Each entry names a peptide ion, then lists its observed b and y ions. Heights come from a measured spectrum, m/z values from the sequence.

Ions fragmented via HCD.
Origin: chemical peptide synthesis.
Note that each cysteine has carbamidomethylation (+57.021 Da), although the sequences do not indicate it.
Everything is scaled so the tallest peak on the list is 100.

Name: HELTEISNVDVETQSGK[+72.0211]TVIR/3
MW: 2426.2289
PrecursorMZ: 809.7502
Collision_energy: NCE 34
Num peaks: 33
175.119 35 y1
267.109 22 b2
288.203 18 y2
362.187 12 b6^2
380.193 10 b3
387.271 11 y3
405.703 5 b7^2
462.725 4 b8^2
481.241 7 b4
488.319 29 y4
512.259 11 b9^2
531.301 1 y9^2
569.772 1 b10^2
610.283 48 b5
688.435 10 y5
723.367 49 b6
734.352 2 b13^2
745.457 59 y6
810.399 29 b7
832.489 100 y7
924.442 36 b8
960.547 43 y8
1023.511 21 b9
1061.595 63 y9
1138.537 54 b10
1190.638 52 y10
1237.606 16 b11
1289.706 15 y11
1366.649 10 b12
1404.733 20 y12
1467.696 3 b13
1595.755 2 b14
1739.808 1 b16

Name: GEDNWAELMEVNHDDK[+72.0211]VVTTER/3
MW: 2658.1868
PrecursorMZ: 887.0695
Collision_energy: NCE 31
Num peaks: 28
175.119 59 y1
187.071 58 b2
302.098 23 b3
304.162 6 y2
405.209 13 y3
506.257 17 y4
602.221 18 b5
605.325 34 y5
636.315 13 y10^2
693.336 60 y11^2
704.394 16 y6
742.871 21 y12^2
763.322 1 b13^2
807.392 15 y13^2
872.912 20 y14^2
904.510 2 y7
915.384 5 b8
929.454 35 y15^2
993.975 100 y16^2
1019.537 18 y8
1029.494 69 y17^2
1122.534 9 y18^2
1134.564 11 y9
1237.069 9 y20^2
1271.623 30 y10
1385.666 29 y11
1484.734 4 y12
1613.777 3 y13

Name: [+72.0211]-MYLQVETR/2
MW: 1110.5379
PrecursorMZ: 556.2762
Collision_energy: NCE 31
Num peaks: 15
175.119 26 y1
204.069 10 b1
276.167 34 y2
316.672 1 y5^2
367.132 60 b2
373.214 3 y6^2
405.209 31 y3
454.745 1 y7^2
480.216 14 b3
504.278 53 y4
608.275 2 b4
632.336 100 y5
707.343 3 b5
745.420 60 y6
908.484 24 y7

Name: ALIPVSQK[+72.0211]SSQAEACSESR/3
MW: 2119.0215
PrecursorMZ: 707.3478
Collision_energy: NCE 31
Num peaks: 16
175.119 26 y1
185.128 100 b2
262.151 19 y2
298.213 25 b3
391.194 8 y3
395.265 3 b4
419.672 1 y7^2
455.274 1 b8^2
478.226 14 y4
494.334 6 b5
519.219 2 y9^2
581.366 2 b6
709.293 1 y6
996.572 2 b9
1025.000 1 y18^2
1211.663 3 b11

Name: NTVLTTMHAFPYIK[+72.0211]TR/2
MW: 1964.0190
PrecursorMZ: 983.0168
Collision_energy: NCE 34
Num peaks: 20
175.119 52 y1
216.098 41 b2
276.167 9 y2
315.166 45 b3
428.250 18 b4
476.283 14 y3
529.298 7 b5
602.827 10 y9^2
769.395 11 y12^2
849.483 94 y6
898.445 12 b8
969.482 16 b9
996.551 77 y7
1067.588 87 y8
1116.551 12 b10
1204.647 100 y9
1335.688 43 y10
1436.735 43 y11
1537.783 50 y12
1650.867 32 y13

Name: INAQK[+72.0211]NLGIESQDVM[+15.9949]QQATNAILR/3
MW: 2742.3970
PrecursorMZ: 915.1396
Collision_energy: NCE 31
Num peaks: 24
175.119 100 y1
228.134 38 b2
288.203 59 y2
299.171 20 b3
314.177 32 b5^2
401.287 12 y3
472.324 10 y4
586.367 17 y5
627.346 29 b5
684.859 8 b12^2
687.415 28 y6
741.389 3 b6
742.373 3 b13^2
758.452 49 y7
860.420 9 y15^2
886.510 67 y8
945.473 10 y17^2
1014.569 42 y9
1024.579 20 b9
1136.547 3 b20^2
1161.604 27 y10
1228.608 12 b22^2
1258.642 14 y22^2
1285.150 21 b23^2

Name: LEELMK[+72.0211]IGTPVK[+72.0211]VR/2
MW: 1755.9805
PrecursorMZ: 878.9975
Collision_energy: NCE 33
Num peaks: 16
175.119 17 y1
243.134 27 b2
274.187 5 y2
372.177 31 b3
474.303 4 y3
485.261 11 b4
616.301 4 b5
670.425 27 y5
771.472 13 y6
816.417 6 b6
828.494 100 y7
941.578 61 y8
1141.694 37 y9
1272.734 24 y10
1385.818 6 y11
1514.861 3 y12

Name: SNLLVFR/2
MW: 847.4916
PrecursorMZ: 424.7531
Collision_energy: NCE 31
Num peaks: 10
175.119 62 y1
202.082 100 b2
315.166 19 b3
322.187 19 y2
421.256 79 y3
428.250 1 b4
534.340 70 y4
647.424 45 y5
674.387 1 b6
761.467 2 y6

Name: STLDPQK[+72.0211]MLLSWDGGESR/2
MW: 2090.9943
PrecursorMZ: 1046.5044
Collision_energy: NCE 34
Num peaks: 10
175.119 100 y1
189.087 16 b2
262.151 29 y2
505.237 89 y5
838.409 33 y14^2
893.375 66 y8
1006.459 45 y9
1119.543 72 y10
1250.583 62 y11
1450.699 62 y12

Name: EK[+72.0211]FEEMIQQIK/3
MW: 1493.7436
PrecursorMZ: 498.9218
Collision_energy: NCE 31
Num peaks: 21
147.113 47 y1
258.661 5 y4^2
260.197 17 y2
315.203 18 y5^2
330.166 58 b2
380.723 1 y6^2
388.255 13 y3
445.244 6 y7^2
477.234 28 b3
516.314 82 y4
554.255 3 b8^2
583.300 4 y9^2
606.277 17 b4
629.398 100 y5
674.826 2 b10^2
735.320 29 b5
760.439 28 y6
866.360 10 b6
889.481 3 y7
1018.524 4 y8
1107.503 1 b8

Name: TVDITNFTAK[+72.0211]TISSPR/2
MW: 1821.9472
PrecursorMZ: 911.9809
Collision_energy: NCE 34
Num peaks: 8
175.119 100 y1
201.123 44 b2
272.172 40 y2
316.150 40 b3
689.367 29 b12^2
1032.568 26 y9
1293.680 37 y11
1394.727 20 y12

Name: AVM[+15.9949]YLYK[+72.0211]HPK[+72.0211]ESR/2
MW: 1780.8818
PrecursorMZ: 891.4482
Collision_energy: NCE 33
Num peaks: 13
171.113 31 b2
175.119 17 y1
262.151 37 y2
318.148 88 b3
391.194 15 y3
481.212 29 b4
594.296 17 b5
688.362 100 y5
825.421 81 y6
1025.537 43 y7
1188.601 60 y8
1191.587 12 b9
1301.685 19 y9

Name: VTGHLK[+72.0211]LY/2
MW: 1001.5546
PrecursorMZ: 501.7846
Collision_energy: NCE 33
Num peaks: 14
182.081 72 y1
201.123 13 b2
258.145 7 b3
295.165 19 y2
354.706 20 b6^2
395.204 21 b4
495.281 2 y3
508.288 58 b5
608.365 2 y4
708.404 100 b6
745.424 2 y5
802.446 4 y6
821.488 29 b7
903.493 8 y7